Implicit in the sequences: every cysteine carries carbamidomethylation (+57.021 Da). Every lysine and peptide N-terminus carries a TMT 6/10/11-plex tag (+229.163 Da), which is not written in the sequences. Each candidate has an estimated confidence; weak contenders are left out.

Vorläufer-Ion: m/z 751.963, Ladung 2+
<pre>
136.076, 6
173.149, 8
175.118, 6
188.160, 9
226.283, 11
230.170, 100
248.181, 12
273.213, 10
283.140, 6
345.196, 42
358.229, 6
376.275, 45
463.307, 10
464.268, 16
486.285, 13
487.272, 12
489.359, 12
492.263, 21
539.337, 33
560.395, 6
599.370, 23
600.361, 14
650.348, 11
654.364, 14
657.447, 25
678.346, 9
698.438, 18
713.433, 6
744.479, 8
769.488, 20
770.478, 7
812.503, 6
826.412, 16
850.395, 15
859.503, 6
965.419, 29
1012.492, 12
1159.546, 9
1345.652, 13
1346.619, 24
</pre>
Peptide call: QEIIVLDSK
Confidence: 0.75
Close rivals: QELLEALTK [0.10]
Observed mass: 1501.911 Da
Ion assignments for the leading candidate:
ion	m/z
tag ion	230.170
b1	358.229
y1	376.275
y2	463.307
b2	487.272
b3	600.361
b4	713.433
b5	812.503

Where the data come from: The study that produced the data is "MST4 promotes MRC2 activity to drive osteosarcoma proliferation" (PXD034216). Organism: Homo sapiens. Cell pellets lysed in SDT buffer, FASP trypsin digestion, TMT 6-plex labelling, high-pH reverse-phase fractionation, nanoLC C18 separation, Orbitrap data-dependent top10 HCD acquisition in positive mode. Sample details: strain: SaOS-2; material: osteosarcoma cells; tmt mix: MST4 overexpression and empty vector control, three replicates each. For digestion, trypsin was used. Mass spectrometer: Orbitrap Fusion. Fragmentation method: HCD.